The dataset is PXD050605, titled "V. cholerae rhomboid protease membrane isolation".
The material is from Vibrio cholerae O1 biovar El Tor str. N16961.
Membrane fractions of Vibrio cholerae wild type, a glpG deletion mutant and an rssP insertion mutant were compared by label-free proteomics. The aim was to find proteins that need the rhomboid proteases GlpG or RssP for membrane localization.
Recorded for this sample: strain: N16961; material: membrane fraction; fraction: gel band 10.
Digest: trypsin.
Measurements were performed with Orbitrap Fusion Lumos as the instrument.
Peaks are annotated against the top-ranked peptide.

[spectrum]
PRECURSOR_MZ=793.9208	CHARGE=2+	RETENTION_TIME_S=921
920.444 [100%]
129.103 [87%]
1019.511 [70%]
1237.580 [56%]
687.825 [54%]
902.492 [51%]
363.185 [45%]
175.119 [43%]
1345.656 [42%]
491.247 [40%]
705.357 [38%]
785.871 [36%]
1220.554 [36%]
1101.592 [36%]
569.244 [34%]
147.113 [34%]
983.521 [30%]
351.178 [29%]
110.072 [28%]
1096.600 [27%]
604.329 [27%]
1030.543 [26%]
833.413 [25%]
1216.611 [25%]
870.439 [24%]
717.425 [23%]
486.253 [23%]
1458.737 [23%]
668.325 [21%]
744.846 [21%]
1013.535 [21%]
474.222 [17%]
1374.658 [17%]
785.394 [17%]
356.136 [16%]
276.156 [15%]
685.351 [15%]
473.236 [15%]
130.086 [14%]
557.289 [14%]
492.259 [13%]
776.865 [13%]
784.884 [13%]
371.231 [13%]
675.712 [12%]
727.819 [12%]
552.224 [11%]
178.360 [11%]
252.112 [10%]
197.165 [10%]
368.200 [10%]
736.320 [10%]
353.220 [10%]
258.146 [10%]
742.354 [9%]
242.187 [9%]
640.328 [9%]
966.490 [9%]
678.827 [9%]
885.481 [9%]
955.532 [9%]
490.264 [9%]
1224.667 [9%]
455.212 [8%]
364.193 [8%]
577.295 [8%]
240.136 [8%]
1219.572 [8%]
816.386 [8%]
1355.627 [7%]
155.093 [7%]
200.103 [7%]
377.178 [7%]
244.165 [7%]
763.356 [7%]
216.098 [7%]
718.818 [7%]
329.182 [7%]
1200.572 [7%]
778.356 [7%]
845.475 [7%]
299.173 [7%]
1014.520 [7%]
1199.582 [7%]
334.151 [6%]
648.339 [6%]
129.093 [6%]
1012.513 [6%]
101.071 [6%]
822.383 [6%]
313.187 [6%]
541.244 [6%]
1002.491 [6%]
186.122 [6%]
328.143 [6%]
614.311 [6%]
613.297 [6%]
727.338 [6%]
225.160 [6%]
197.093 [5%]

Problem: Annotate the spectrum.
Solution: 147.11 is y1 +K | 276.16 is y2 +E | 363.19 is y3 +S | 491.25 is y4 +Q | 604.33 is y5 +I | 717.43 is y6 +L | 845.48 is y7 +Q | 902.49 is y8 +G | 1030.54 is y9 +Q | 1101.59 is y10 +A | 1216.61 is y11 +D | 1345.66 is y12 +E | 1458.74 is y13 +L | 242.19 is b2 +KL | 371.23 is b3 +E | 486.25 is b4 +D | 557.29 is b5 +A | 685.35 is b6 +Q | 870.44 is b8 +GQ | 983.52 is b9 +L | 492.26 is b9^2+ | 1096.60 is b10 +I | 1224.67 is b11 +Q | 129.10 is y1-H2O | 130.09 is y1-NH3 | 258.15 is y2-H2O | 473.24 is y4-H2O | 474.22 is y4-NH3 | 885.48 is y8-NH3 | 1013.54 is y9-NH3 | 1199.58 is y11-NH3 | 225.16 is b2-NH3 | 353.22 is b3-H2O | 668.33 is b6-NH3 | 966.49 is b9-NH3 | 785.39 is precursor-NH3^2+ | 200.10 is AQ internal | 216.10 is QS internal | 299.17 is GQL internal | 329.18 is IQS internal | 101.07 is imm(Q)

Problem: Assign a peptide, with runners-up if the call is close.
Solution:
1. KLEDAQGQLIQSEK [secure]

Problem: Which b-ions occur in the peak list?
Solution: b2, b3, b4, b5, b6, b8, b9, b10 and b11.

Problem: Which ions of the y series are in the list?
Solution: y1, y2, y3, y4, y5, y6, y7, y8, y9, y10, y11, y12 and y13.

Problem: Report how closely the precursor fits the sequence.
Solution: The error is -2.6 ppm, given a calculated m/z of 793.9229.

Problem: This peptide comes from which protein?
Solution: histidine kinase (VC_1084, Q9KT21), residues 158 to 171.